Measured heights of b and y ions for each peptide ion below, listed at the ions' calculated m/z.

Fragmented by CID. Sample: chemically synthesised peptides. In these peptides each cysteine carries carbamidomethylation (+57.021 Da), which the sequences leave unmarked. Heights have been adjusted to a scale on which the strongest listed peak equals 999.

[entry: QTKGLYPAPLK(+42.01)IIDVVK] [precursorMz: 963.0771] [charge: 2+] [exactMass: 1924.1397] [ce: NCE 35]
345.250[40] y3
415.230[10] b4
460.277[40] y4
528.314[50] b5
573.361[20] y5
617.892[10] y11++
686.445[40] y6
691.377[110] b6
699.424[20] y12++
755.966[10] y13++
784.477[20] y14++
788.430[20] b7
790.956[10] b14++
840.490[40] b15++
848.524[170] y15++
856.550[20] y7
859.467[40] b8
890.024[90] b16++
899.048[50] y16++
956.520[30] b9
1066.687[170] y9
1137.724[40] y10
1234.777[999] y11
1239.710[20] b11
1397.840[360] y12
1465.878[20] b13
1510.924[30] y13
1567.946[100] y14
1580.905[40] b14
1679.973[10] b15
1779.042[10] b16

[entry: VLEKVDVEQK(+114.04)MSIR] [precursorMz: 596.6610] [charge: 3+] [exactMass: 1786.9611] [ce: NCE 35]
175.119[60] y1
213.160[90] b2
235.652[50] b4++
253.641[40] y4++
288.203[70] y2
342.202[50] b3
342.700[10] b6++
374.710[120] y5++
375.235[300] y3
392.234[30] b7++
438.740[110] y6++
456.755[50] b8++
470.297[60] b4
503.261[200] y7++
506.276[500] y4
520.785[150] b9++
552.795[320] y8++
569.366[160] b5
610.309[20] y9++
641.854[140] b10++
659.843[70] y10++
684.393[350] b6
707.374[70] b11++
723.890[250] y11++
748.413[270] y5
750.890[70] b12++
783.461[200] b7
788.412[999] y12++
807.432[70] b13++
844.954[170] y13++
876.472[120] y6
912.504[180] b8
1005.515[20] y7
1040.562[60] b9

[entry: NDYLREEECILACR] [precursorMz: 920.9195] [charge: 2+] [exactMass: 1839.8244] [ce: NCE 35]
393.140[20] b3
406.187[20] y3
519.271[30] y4
632.355[10] y5
662.326[20] b5
724.853[10] y11++
791.368[20] b6
792.385[110] y6
806.385[999] y12++
863.898[20] y13++
1049.453[50] b8
1050.471[70] y8
1179.513[70] y9
1322.568[20] b10
1435.652[20] b11
1506.689[20] b12
1666.720[10] b13

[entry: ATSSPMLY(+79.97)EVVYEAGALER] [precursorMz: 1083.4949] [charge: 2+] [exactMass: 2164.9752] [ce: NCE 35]
417.246[90] y3
488.283[50] y4
545.304[240] y5
553.796[10] y10++
575.249[10] b6
616.341[290] y6
618.317[20] y11++
688.333[20] b7
745.384[400] y7
861.894[20] y14++
908.447[999] y8
910.420[829] y15++
931.363[40] b8
953.936[150] y16++
997.452[90] y17++
1007.516[430] y9
1047.976[70] y18++
1060.406[80] b9
1106.584[110] y10
1159.474[130] b10
1235.627[170] y11
1258.542[200] b11
1421.606[60] b12
1478.656[200] y12
1550.648[70] b13
1591.740[120] y13
1621.686[70] b14
1678.707[30] b15
1722.781[20] y14
1749.744[30] b16
1819.834[80] y15
1862.828[20] b17
1906.866[10] y16
1991.871[30] b18

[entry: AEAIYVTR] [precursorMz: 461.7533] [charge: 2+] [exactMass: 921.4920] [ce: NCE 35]
175.119[50] y1
201.087[370] b2
272.124[300] b3
276.167[100] y2
361.713[70] y6++
375.235[240] y3
385.208[420] b4
426.235[60] y7++
538.298[999] y4
548.271[120] b5
647.340[80] b6
651.382[280] y5
722.420[809] y6
748.388[30] b7

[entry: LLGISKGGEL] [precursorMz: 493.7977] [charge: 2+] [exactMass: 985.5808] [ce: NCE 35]
227.175[300] b2
284.197[100] b3
375.187[10] y4
380.714[20] y8++
397.281[160] b4
428.250[180] b9++
437.256[60] y9++
484.313[130] b5
503.282[30] y5
590.314[390] y6
612.408[20] b6
703.398[40] y7
726.451[20] b8
760.420[999] y8
855.493[70] b9
873.504[30] y9

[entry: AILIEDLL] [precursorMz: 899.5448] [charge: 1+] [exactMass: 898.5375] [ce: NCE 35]
298.213[100] b3
411.297[360] b4
489.255[70] y4
540.339[280] b5
602.340[140] y5
655.366[120] b6
715.424[130] y6
768.450[999] b7
828.508[80] y7